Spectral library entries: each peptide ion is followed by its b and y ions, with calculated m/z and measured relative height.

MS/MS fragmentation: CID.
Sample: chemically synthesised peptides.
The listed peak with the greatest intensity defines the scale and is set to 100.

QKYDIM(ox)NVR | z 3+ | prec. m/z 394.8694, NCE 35
175.119,10.81 "y1"
268.136,48.66 "y4^2"
274.187,13.51 "y2"
324.679,100.00 "y5^2"
388.230,75.68 "y3"
420.224,5.40 "b3"
455.210,2.70 "b7^2"
463.724,18.92 "y7^2"
504.745,2.70 "b8^2"
527.771,13.51 "y8^2"
535.266,86.47 "y4"
648.350,10.81 "y5"

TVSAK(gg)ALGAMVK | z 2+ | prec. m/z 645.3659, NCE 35
201.123,4.00 "b2"
246.181,3.00 "y2"
288.155,2.00 "b3"
359.193,1.00 "b4"
377.222,7.00 "y3"
448.259,6.00 "y4"
457.259,2.00 "b9^2"
466.273,14.00 "y8^2"
501.792,8.00 "y9^2"
505.280,26.00 "y5"
545.308,100.00 "y10^2"
572.313,1.00 "b11^2"
594.842,3.00 "y11^2"
601.330,10.00 "b5"
618.364,16.00 "y6"
672.367,5.00 "b6"
689.401,23.00 "y7"
785.452,14.00 "b7"
842.473,3.00 "b8"
913.510,6.00 "b9"
931.539,10.00 "y8"
1002.576,7.00 "y9"
1044.551,4.00 "b10"
1089.609,21.00 "y10"
1143.619,10.00 "b11"

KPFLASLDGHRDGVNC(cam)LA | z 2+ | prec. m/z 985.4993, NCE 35
363.170,2.44 "y3"
465.258,1.22 "b9^2"
477.213,1.22 "y4"
486.307,3.66 "b4"
533.788,2.44 "b10^2"
557.345,10.97 "b5"
576.281,1.22 "y5"
607.273,2.44 "y11^2"
611.838,4.88 "b11^2"
633.302,6.10 "y6"
644.377,2.44 "b6"
669.352,3.66 "b12^2"
697.862,3.66 "b13^2"
707.331,2.44 "y13^2"
742.849,6.10 "y14^2"
747.397,6.10 "b14^2"
748.329,7.32 "y7"
757.461,13.42 "b7"
799.391,14.64 "y15^2"
804.418,9.75 "b15^2"
872.488,45.12 "b8"
884.433,17.08 "b16^2"
904.431,20.73 "y8"
921.452,56.10 "y17^2"
929.509,9.75 "b9"
940.975,100.00 "b17^2"
1041.489,6.10 "y9"
1066.568,4.88 "b10"
1098.511,53.66 "y10"
1213.538,17.08 "y11"
1222.669,13.42 "b11"
1326.622,12.19 "y12"
1337.696,15.86 "b12"
1394.718,2.44 "b13"
1413.654,12.19 "y13"
1484.691,10.97 "y14"
1493.786,4.88 "b14"
1597.775,8.54 "y15"
1744.844,4.88 "y16"
1841.896,1.22 "y17"